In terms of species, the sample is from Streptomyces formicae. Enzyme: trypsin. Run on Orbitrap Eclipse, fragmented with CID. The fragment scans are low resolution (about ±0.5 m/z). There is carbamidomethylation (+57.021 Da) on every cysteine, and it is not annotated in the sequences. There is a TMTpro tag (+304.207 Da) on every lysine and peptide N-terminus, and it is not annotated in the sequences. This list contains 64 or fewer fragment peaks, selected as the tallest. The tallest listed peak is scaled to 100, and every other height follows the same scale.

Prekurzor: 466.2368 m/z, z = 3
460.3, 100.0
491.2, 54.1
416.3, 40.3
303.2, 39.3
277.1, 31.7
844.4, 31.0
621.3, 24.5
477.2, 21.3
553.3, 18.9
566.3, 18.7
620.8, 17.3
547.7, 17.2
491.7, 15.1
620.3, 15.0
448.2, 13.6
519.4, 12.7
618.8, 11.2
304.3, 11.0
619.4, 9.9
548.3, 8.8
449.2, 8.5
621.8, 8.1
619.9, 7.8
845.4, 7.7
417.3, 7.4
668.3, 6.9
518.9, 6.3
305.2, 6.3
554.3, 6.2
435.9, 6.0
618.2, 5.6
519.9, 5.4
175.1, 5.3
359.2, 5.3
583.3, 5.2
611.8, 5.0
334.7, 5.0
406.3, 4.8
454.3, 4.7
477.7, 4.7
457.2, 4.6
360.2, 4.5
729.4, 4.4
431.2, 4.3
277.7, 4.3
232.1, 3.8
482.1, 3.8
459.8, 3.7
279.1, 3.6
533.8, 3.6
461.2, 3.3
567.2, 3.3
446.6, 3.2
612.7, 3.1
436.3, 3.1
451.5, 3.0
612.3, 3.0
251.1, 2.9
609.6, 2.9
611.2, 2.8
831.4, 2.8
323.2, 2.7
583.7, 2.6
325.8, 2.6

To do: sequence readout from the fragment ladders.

Charge 3+ and m/z 466.2368 put the neutral mass of the precursor at 1395.689 Da.

y series (read from the C-terminus; start 19.018, water plus a proton):
y1 175.1: +156.1 = R
y2 232.1: +57.0 = G
y3 303.2: +71.1 = A
y5 553.3: +250.1 = tentatively H + L/I, or S + Y, order unknown
y6 668.3: +115.0 = D
y7 831.4: +163.1 = Y
Going from the last y ion to the whole peptide (MH+): 565.3 = tentatively C(+57.02) + T, or F + N, or M(+15.99) + N, after taking off the terminal +304.21, order unknown

b ladder from the N-terminus, baseline proton = 1.007:
b1 406.3: +405.3 = T with the terminal +304.21
b2 566.3: +160.0 = C(+57.02)
b3 729.4: +163.1 = Y
b4 844.4: +115.0 = D

Putting the steps together: TCYD<250.1>AGR. This is not a full sequence.

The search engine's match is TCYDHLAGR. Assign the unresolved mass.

- HL: calculated 250.143, observed 250.1
The whole peptide comes to 1395.689 Da, against 1395.689 measured.

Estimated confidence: 0.99
Peak labels: 175.1 (y1) | 232.1 (y2) | 277.1 (y5^2+) | 303.2 (y3) | 334.7 (y6^2+) | 406.3 (b1) | 416.3 (y4 or y7^2+) | 460.3 (p-H2O^3+) | 491.2 (b5^2+) | 547.7 (b6^2+) | 553.3 (y5) | 554.3 (y5 M+1) | 566.3 (b2) | 567.2 (b2 M+1) | 583.3 (b7^2+) | 611.8 (b8^2+) | 668.3 (y6) | 729.4 (b3) | 831.4 (y7) | 844.4 (b4) | 845.4 (b4 M+1)